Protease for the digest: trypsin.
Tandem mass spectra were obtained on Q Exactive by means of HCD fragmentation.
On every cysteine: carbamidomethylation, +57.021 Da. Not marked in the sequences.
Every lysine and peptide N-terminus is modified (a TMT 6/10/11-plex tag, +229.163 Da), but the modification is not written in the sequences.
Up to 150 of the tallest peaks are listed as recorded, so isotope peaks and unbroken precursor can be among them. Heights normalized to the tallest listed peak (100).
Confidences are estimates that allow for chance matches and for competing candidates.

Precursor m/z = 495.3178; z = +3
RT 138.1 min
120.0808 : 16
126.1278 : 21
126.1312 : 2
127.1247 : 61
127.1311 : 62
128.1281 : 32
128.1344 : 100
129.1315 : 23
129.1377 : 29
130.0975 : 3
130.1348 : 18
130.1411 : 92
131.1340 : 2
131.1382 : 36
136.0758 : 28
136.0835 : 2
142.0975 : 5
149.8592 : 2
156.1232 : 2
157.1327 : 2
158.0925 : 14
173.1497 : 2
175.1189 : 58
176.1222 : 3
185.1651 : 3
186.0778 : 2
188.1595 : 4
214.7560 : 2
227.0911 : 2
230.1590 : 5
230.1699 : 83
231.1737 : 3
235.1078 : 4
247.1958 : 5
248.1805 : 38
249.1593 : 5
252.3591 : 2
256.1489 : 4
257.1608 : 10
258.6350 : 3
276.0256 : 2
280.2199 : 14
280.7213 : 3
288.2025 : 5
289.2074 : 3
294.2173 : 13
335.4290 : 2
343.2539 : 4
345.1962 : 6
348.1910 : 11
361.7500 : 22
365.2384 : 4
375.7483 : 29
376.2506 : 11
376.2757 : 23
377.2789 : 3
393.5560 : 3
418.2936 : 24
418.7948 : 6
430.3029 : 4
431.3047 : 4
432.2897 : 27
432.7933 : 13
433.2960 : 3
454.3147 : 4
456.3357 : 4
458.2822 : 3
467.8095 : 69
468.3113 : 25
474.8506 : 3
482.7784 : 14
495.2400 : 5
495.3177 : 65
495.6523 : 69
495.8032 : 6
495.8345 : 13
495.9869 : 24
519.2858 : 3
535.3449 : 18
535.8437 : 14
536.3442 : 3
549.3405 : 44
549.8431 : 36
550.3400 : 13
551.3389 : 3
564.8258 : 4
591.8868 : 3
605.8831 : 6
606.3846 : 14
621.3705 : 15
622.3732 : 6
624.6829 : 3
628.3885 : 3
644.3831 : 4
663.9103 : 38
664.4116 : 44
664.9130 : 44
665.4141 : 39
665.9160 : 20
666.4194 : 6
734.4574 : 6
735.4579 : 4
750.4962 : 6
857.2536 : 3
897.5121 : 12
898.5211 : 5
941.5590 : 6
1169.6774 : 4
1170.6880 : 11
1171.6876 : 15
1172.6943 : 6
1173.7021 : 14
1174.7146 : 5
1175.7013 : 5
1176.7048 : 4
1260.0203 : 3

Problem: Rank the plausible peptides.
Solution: KYIAYLVR, 99%

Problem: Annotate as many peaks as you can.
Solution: 126.1278 tag reporter, 126.1312 tag reporter, 127.1247 tag reporter, 127.1311 tag reporter, 128.1281 tag reporter, 128.1344 tag reporter, 129.1315 tag reporter, 129.1377 tag reporter, 130.1348 tag reporter, 130.1411 tag reporter, 131.1340 tag reporter, 131.1382 tag reporter, 136.0758 immonium Y, 158.0925 y1-NH3, 175.1189 y1, 176.1222 y1 13C, 230.1699 tag ion, 231.1737 tag ion 13C, 257.1608 y2-NH3, 294.2173 b1++, 348.1910 YIA internal, 375.7483 b2++, 376.2506 b2++ 13C, 432.2897 b3++, 432.7933 b3++ 13C, 433.2960 b3++ 13C2, 467.8095 b4++, 468.3113 b4++ 13C, 495.3177 precursor+++, 495.6523 precursor+++ 13C, 495.9869 precursor+++ 13C2, 549.3405 b5++, 549.8431 b5++ 13C, 550.3400 b5++ 13C2, 605.8831 b6++, 621.3705 y5, 622.3732 y5 13C, 734.4574 y6, 735.4579 y6 13C, 750.4962 b2, 897.5121 y7, 898.5211 y7 13C

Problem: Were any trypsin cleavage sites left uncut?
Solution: The missed-cleavage count is 1, with no cut after K1.

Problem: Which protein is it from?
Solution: Collagen alpha-3(VI) chain (COL6A3, P12111), residues 2640 to 2647.